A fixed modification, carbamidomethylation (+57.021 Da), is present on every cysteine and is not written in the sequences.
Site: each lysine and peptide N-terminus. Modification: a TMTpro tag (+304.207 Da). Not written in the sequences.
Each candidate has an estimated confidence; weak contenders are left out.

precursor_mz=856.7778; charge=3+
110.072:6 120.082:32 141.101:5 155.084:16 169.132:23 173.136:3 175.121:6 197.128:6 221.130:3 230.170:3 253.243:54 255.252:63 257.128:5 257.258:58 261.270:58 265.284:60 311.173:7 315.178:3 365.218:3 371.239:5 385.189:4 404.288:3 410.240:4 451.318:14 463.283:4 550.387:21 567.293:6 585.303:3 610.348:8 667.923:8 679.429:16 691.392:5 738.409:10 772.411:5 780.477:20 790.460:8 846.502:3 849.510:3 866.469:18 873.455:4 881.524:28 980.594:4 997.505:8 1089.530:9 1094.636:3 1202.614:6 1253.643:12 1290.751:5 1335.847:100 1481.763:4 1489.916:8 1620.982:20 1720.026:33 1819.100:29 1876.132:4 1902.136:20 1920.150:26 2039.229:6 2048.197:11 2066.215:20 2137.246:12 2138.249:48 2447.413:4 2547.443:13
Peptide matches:
1) TGFQQMAQGLLSETFLEAHR | 0.90
Mods: only the fixed ones | Formula: C107[13C]7H179N29[15N]2O34S | Theoretical neutral mass: 2567.3127 Da | Share of listed intensity explained: 11% | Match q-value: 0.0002 | Protein match: DNA replication licensing factor MCM7 (Mcm7, A0A8C2MVH8) | Location: 283-302 | Species: Cricetulus griseus | Neutral mass: 2567.312 Da | Residues whose order the peaks leave open: T1-G2, A7-L10, S12-E13, F15-H19
Labelled peaks: y1 (175.12), y6 (772.41), y7 (873.46), y9 (1089.53), y10 (1202.61), b2 (463.28), b3 (610.35), b4 (738.41), b5 (866.47), b6 (997.51), imm. H (110.07), imm. F (120.08)
Likely also present: VETGVLKPGMVVTFAPVNVTTEVK, 4+, precursor 857.76. Ions: y1 (451.32), y2 (550.39), y3 (679.43), b4 (691.39), y4 (780.48), b5 (790.46), y5 (881.52), y6 (980.59), y7 (1094.64), y9 (1290.75), b7 (1335.85), b9 (1489.92), b11 (1720.03), b12 (1819.10), b13 (1920.15), b15 (2138.25)

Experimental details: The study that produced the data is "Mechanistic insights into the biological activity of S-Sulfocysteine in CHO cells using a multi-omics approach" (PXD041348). The sample derives from Cricetulus griseus. The protein sample was treated with trypsin for digestion. Spectrometer: timsTOF Pro.